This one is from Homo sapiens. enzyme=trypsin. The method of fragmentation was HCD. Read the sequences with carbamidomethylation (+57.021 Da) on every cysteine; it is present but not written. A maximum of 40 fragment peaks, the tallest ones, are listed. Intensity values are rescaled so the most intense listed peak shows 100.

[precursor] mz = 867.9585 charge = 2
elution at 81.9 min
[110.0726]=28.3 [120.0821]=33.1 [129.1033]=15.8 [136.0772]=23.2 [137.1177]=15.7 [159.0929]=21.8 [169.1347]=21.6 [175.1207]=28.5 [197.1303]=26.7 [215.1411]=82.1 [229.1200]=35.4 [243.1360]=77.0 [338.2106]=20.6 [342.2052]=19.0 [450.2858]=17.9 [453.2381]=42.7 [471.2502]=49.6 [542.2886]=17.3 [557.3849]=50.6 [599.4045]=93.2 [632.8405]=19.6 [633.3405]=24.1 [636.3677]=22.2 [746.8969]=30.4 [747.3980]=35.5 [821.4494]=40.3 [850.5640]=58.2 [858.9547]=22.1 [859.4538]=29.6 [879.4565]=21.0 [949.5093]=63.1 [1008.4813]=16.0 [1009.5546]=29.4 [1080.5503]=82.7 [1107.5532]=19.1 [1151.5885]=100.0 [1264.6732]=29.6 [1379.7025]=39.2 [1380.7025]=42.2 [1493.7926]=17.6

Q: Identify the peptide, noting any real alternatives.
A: ELLDLAMQNAWFRK (confidence 0.99)

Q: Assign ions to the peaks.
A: F immonium at 120.0821, y1-18 at 129.1033, W immonium at 159.0929, a2 at 215.1411, LD internal at 229.1200, b2 at 243.1360, b3-18 at 338.2106, LLD internal at 342.2052, y3 at 450.2858, b4-18 at 453.2381, b4 at 471.2502, y10^2 at 632.8405, y10^2+i at 633.3405, y4 at 636.3677, y12^2 at 746.8969, y12^2+i at 747.3980, y6 at 821.4494, precursor-18^2 at 858.9547, precursor-17^2 at 859.4538, y7 at 949.5093, y8 at 1080.5503, y9 at 1151.5885, y10 at 1264.6732, y11 at 1379.7025, y11+i at 1380.7025

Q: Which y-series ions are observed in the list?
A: y3, y4, y6, y7, y8, y9, y10, y11 and y12.

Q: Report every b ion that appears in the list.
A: b2 and b4.

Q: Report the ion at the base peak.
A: The signal at m/z 1151.5885 is annotated y9: the last 9 residues (AMQNAWFRK), charge 1+.